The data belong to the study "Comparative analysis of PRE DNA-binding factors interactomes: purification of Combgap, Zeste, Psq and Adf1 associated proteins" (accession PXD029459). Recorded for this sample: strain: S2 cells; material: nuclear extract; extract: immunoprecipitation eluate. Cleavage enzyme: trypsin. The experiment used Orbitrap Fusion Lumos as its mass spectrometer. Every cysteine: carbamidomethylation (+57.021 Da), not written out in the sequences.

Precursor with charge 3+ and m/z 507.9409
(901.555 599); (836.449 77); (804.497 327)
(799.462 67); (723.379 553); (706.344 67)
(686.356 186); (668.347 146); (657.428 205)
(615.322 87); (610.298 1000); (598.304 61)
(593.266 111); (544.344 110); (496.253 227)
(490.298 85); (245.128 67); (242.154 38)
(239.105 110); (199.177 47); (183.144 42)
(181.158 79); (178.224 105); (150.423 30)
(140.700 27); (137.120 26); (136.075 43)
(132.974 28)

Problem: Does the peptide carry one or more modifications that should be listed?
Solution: Modifications to report: none.

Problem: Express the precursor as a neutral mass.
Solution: Mass (neutral) 1520.801 Da, computed as (m/z − 1.00728) × 3.

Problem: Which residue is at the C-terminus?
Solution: Arginine, symbol R.

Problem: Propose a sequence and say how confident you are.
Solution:
1. QLMELAIINGTYR, 99%

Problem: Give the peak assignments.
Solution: immonium Y = 136.075; b2 = 242.154; y4 = 496.253; y5-NH3 = 593.266; y5 = 610.298; b5 = 615.322; b6-H2O = 668.347; b6 = 686.356; y6-NH3 = 706.344; y6 = 723.379

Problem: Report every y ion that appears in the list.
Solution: y4, y5 and y6.

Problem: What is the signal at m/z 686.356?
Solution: m/z 686.356 is assigned as b6, that is, the first 6 residues (QLMELA), charge 1+.

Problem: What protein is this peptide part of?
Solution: Protein held out wings (how, O01367), residues 248 to 260 (shared; other genes: 1).

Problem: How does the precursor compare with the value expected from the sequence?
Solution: A theoretical m/z of 507.9413 puts the error at -0.8 ppm.